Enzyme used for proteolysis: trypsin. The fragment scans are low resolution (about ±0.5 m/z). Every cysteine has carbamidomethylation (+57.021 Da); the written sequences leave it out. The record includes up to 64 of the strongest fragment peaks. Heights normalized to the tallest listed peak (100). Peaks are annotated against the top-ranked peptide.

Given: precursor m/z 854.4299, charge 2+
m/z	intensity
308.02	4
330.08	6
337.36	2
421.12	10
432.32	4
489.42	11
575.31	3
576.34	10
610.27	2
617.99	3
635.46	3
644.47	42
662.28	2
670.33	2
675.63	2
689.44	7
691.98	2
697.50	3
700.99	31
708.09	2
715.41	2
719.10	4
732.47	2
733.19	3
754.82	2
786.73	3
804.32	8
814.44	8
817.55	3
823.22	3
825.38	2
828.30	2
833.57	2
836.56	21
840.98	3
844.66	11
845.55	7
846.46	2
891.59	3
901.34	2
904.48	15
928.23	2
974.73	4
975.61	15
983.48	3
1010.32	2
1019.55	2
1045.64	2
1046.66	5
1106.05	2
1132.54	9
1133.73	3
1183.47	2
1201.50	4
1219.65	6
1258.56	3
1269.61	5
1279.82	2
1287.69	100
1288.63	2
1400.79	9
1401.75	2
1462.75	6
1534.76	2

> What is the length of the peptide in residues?
It contains 17 residues.

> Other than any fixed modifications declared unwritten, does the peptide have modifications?
Negative.

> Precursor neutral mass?
Neutral mass = 2 × (m/z − 1.00728) = 1706.845 Da.

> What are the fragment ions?
432.32,y4+
489.42,y5+
576.34,y6+
689.44,y7+
817.55,y8+
904.48,y9+
975.61,y10+
1046.66,y11+
1287.69,y14+
644.47,y14++
1400.79,y15+
700.99,y15++
308.02,b2+
421.12,b3+
575.31,b5+
662.28,b6+
804.32,b8+
1019.55,b10+
1132.54,b11+
1219.65,b12+
1462.75,b15+
1269.61,y14-H2O+
635.46,y14-H2O++
715.41,b7-H2O+
1258.56,b13-H2O+
1288.63,y14+ M+1
1401.75,y15+ M+1

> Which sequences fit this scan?
#1 FCLPGSAASQLSGSVAR (secure)